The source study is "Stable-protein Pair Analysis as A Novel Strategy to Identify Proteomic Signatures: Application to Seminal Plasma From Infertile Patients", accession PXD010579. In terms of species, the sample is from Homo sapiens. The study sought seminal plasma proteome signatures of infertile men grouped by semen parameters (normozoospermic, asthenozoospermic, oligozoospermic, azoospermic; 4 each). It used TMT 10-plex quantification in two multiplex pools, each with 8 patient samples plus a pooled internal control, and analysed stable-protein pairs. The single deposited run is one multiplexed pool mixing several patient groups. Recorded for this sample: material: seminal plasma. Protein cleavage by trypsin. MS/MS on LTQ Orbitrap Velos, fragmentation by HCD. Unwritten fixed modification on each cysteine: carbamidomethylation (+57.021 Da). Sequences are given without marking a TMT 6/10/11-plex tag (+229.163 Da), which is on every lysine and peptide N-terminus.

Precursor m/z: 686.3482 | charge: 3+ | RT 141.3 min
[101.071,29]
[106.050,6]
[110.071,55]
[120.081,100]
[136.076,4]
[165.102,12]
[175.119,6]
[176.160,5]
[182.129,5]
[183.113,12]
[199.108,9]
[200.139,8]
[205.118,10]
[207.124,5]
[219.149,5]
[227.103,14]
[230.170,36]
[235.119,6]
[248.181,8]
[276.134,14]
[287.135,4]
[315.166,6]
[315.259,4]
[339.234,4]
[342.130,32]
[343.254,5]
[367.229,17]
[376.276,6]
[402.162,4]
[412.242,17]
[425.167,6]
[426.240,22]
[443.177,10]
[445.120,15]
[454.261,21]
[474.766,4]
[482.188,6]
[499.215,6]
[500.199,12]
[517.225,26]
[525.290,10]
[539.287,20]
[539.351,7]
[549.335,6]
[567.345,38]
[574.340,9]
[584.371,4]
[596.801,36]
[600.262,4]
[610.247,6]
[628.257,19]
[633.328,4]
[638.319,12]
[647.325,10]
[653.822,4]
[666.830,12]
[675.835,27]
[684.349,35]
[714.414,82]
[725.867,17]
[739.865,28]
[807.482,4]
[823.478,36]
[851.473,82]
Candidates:
* HSLFHPEDTGQVFQVS (secure, 99%)
Modified residues: only the fixed ones
Calculated mass: 2056.0217 Da
Share of listed intensity explained: 77%
Source protein: Prostate-specific antigen (KLK3, P07288)
Location: 78-93
Order not fixed by the main ion series: V12-Q14
Peak identities:
| m/z | ion |
|---|---|
| 101.071 | Q immonium |
| 106.050 | y1 |
| 110.071 | H immonium |
| 120.081 | F immonium |
| 199.108 | int PE-CO |
| 205.118 | y2 |
| 207.124 | int HP-CO |
| 227.103 | int PE |
| 230.170 | whole tag |
| 235.119 | int HP |
| 276.134 | int FQ |
| 287.135 | int TGQ |
| 315.166 | y3-H2O |
| 339.234 | a1 |
| 342.130 | int PED |
| 367.229 | b1 |
| 402.162 | int DTGQ |
| 426.240 | b5 2+ |
| 443.177 | int PEDT |
| 454.261 | b2 |
| 474.766 | b6 2+ |
| 500.199 | int PEDTG |
| 539.287 | b7 2+ |
| 539.351 | a3 |
| 549.335 | b3-H2O |
| 567.345 | b3 |
| 596.801 | b8 2+ |
| 628.257 | int PEDTGQ |
| 638.319 | b9-H2O 2+ |
| 647.325 | b9 2+ |
| 666.830 | b10-H2O 2+ |
| 675.835 | b10 2+ |
| 714.414 | b4 |
| 739.865 | b11 2+ |
| 823.478 | a5 |
| 851.473 | b5 |